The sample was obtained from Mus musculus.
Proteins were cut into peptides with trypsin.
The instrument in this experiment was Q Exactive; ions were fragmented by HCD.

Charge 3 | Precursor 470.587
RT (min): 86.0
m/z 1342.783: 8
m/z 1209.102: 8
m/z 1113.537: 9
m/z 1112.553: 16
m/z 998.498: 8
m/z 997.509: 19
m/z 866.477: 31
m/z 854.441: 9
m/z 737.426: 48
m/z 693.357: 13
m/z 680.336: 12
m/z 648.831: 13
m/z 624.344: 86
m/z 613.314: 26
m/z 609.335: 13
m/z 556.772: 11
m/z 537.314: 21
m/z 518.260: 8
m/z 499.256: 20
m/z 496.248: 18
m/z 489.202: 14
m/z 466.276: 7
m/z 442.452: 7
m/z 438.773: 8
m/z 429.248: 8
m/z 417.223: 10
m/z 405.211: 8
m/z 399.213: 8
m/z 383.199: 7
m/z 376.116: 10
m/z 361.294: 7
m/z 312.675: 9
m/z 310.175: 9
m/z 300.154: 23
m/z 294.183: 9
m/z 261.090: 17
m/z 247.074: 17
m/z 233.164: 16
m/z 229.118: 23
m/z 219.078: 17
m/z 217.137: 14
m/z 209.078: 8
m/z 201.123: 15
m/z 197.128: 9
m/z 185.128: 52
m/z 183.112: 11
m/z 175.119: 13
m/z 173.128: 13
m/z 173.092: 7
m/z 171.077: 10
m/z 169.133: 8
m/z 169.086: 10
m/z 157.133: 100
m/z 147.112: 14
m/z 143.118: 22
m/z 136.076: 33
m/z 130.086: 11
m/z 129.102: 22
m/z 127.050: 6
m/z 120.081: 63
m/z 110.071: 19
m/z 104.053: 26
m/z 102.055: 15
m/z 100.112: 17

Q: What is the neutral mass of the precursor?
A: Using (m/z − 1.00728) × 3, the mass is 1408.739 Da.

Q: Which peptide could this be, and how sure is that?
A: LALDMEISAYRK [confident]

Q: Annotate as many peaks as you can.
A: y1 +K (147.112) | y3 +YR (466.276) | y4 +A (537.314) | y5 +S (624.344) | y5^2 (312.675) | y6 +I (737.426) | y7 +E (866.477) | y8 +M (997.509) | y8^2 (499.256) | y9^2 +D (556.772) | y10^2 +L (613.314) | y11^2 +A (648.831) | b2 +LA (185.128) | y1-H2O (129.102) | y1-NH3 (130.086) | a2 (157.133) | IS-CO internal (173.128) | IS-H2O internal (183.112) | IS internal (201.123) | DM-CO internal (219.078) | LD internal (229.118) | DM internal (247.074) | ME internal (261.090) | ALD internal (300.154) | DME internal (376.116) | LDME internal (489.202) | immonium E (102.055) | immonium M (104.053) | immonium Y (136.076)

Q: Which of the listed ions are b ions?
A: b2.

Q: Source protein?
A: Lamin-B1 (Lmnb1, P14733), residues 369 to 380 (shared; other genes: 1).